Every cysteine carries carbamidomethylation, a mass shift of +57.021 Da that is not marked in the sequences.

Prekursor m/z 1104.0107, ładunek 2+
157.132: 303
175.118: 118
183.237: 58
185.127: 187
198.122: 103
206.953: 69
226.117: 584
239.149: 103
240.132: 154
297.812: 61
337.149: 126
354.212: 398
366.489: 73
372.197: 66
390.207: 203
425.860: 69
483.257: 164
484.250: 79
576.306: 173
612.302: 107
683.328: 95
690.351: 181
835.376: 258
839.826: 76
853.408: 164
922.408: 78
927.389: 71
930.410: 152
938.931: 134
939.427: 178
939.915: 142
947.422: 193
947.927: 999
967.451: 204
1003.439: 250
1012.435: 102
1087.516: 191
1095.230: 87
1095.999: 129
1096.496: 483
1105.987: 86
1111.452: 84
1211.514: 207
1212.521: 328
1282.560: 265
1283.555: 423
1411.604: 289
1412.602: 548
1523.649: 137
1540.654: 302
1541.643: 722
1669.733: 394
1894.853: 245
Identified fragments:
m/z 175.118: y1 +R
m/z 390.207: y3 +NT
m/z 576.306: y5 +SV
m/z 690.351: y6 +N
m/z 853.408: y7 +Y
m/z 967.451: y8 +N
m/z 1096.496: y9 +E
m/z 1211.514: y10 +D
m/z 1282.560: y11 +A
m/z 1411.604: y12 +E
m/z 1540.654: y13 +E
m/z 947.422: y16++ +PQK
m/z 185.127: b2 +AI
m/z 372.197: y3-H2O
m/z 1003.439: y17-NH3++
m/z 157.132: a2
m/z 354.212: internal PQK
m/z 483.257: internal EPQK
m/z 683.328: internal PQKEEA
First choice: AIEPQKEEADENYNSVNTR
Probability: 99%
Formula: C91H143N27O37
Monoisotopic mass: 2206.0138 Da
Error: -3.2 ppm
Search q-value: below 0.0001
Source protein: Syntaxin-4 (STX4, Q12846)
Species: Homo sapiens
Order taken from the database: A1-I2, P4-K6, S15-V16, N17-T18

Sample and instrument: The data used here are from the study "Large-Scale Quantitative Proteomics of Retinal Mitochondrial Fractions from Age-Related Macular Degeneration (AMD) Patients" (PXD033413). The biological source of the sample is Homo sapiens. RPE pellets freeze/thawed, differential centrifugation to organelle-enriched fraction; surfactant cocktail extraction, precipitation, on-pellet tryptic digestion; nano-LC (65 cm C18, 180 min) Orbitrap Fusion Lumos DDA, HCD, 240k MS1 (IonStar label-free). Experimental condition: material: retinal pigment epithelium, organelle-enriched fraction; clinical group: early AMD (Minnesota Grading System stage 2). Proteolysis: trypsin. The peptides were measured on Orbitrap Fusion Lumos.